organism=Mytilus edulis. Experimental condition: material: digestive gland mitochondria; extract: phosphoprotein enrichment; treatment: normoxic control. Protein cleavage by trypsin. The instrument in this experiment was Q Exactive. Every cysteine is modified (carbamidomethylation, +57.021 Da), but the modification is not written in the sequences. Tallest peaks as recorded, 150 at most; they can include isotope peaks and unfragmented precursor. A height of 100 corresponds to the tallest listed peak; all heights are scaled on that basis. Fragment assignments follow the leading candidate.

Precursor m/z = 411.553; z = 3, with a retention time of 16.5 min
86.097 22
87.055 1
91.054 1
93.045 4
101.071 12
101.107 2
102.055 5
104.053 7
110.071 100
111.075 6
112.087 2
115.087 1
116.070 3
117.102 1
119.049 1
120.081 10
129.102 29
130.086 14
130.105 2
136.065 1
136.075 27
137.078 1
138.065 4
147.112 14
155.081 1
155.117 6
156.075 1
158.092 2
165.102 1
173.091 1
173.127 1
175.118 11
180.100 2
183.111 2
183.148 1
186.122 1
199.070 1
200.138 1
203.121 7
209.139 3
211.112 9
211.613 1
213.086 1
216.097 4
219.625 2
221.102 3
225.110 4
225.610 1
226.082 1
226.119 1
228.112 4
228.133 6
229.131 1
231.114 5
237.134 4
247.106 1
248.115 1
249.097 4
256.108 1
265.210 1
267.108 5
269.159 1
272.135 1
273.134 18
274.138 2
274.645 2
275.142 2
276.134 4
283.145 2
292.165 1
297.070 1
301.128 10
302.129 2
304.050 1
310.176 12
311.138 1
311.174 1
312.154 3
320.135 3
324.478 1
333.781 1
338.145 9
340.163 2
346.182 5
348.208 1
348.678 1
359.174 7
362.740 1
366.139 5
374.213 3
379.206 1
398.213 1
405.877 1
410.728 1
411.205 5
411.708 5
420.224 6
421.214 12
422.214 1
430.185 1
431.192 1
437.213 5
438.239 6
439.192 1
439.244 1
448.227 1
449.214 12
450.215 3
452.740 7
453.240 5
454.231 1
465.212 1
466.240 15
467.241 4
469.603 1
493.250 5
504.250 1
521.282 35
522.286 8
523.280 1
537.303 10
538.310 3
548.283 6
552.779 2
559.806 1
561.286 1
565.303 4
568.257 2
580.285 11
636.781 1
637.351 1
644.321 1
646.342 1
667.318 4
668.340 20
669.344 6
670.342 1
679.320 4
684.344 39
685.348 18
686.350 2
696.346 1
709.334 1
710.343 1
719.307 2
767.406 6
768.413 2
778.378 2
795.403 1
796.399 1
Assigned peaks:
m/z 110.071: imm(H)
m/z 129.102: y1-H2O
m/z 136.075: imm(Y)
m/z 668.340: y5
m/z 466.240: b4
m/z 147.112: y1
m/z 130.086: y1-NH3
m/z 421.214: y3-NH3
m/z 449.214: b4-NH3
m/z 101.071: imm(Q)
m/z 310.176: y2
m/z 537.303: y4
m/z 338.145: int. AEH
m/z 452.740: y7 2+
m/z 203.121: int. VM-CO
m/z 104.053: imm(M)
m/z 359.174: int. MVQ
m/z 228.133: int. VQ
m/z 111.075: imm(H) isotope
m/z 767.406: y6
m/z 438.239: y3
m/z 548.283: b5-NH3
m/z 420.224: y3-H2O
m/z 669.344: y5 isotope
m/z 231.114: int. VM
m/z 102.055: imm(E)
m/z 267.108: int. EH
m/z 453.240: y7 2+ isotope
m/z 437.213: int. AEHV
m/z 249.097: int. EH-H2O
m/z 565.303: b5
m/z 467.241: int. HVMV
m/z 679.320: b6-NH3
m/z 225.110: b4-NH3 2+
m/z 237.134: int. HV
m/z 312.154: b3-NH3
m/z 450.215: b4-NH3 isotope
m/z 320.135: int. AEH-H2O
m/z 209.139: int. HV-CO
m/z 538.310: y4 isotope
m/z 219.625: y3 2+
m/z 130.105: y1-H2O isotope
m/z 340.163: b6-NH3 2+
m/z 778.378: b7-NH3
m/z 274.645: b5-NH3 2+
m/z 101.107: a1
m/z 768.413: y6 isotope
m/z 552.779: y9 2+
m/z 183.111: b2-NH3
m/z 422.214: y3-NH3 isotope
m/z 311.174: b3-H2O
m/z 795.403: b7
m/z 137.078: imm(Y) isotope
m/z 439.244: y3 isotope
m/z 348.678: b6 2+
m/z 225.610: b4-NH3 2+ isotope
m/z 670.342: y5 2nd isotope
m/z 696.346: b6
m/z 269.159: y4 2+
m/z 405.877: parent-NH3 3+
m/z 448.227: b4-H2O
m/z 398.213: b7 2+
m/z 200.138: b2
m/z 292.165: y2-H2O
Match: KAEHVMVQYK
ID confidence: high, 99%
Chemical formula: C55H89N15O15S | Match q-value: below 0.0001 | Protein match: UspA domain-containing protein (MEDL_40570, A0A8S3TEA9) | Organism: Mytilus edulis | Measured neutral mass: 1231.637 Da | Order taken from the database: none